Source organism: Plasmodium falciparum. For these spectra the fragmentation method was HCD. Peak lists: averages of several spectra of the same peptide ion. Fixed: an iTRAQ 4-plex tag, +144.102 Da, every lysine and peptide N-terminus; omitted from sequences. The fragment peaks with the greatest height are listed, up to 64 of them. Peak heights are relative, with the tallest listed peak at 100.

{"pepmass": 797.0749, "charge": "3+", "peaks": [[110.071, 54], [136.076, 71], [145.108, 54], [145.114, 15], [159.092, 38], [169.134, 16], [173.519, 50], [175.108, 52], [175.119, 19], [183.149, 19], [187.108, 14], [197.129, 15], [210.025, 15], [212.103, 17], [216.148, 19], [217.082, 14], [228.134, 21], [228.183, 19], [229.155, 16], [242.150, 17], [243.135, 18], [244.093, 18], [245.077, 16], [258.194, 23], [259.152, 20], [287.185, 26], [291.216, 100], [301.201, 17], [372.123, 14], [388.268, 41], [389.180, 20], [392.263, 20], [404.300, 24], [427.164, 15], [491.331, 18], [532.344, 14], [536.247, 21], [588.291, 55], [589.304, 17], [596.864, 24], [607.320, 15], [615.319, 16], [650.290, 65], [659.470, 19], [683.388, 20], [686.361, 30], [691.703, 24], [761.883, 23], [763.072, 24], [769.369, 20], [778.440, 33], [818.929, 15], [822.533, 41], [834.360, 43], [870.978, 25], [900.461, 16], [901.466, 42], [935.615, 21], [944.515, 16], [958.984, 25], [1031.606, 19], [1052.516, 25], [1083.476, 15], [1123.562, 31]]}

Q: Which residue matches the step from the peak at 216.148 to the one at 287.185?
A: Observed difference: 71.037. Matching residue: alanine (A). Residue mass: 71.037.

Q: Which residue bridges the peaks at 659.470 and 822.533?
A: The observed gap, 163.063, agrees with the residue mass of tyrosine (Y), 163.063.

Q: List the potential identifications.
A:
- AAWDMDFTDEQIYVLRK [0.99]

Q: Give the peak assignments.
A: imm. Y 136.076 | cleaved tag 145.108 | imm. W 159.092 | b1 216.148 | b2 287.185 | y1 291.216 | y7(2+) 532.344 | b4 588.291 | b4 isotope 589.304 | y8(2+) 596.864 | y4 659.470 | y11(2+) 778.440 | y5 822.533 | b6 834.360 | y13(2+) 901.466 | y6 935.615 | y14(2+) 958.984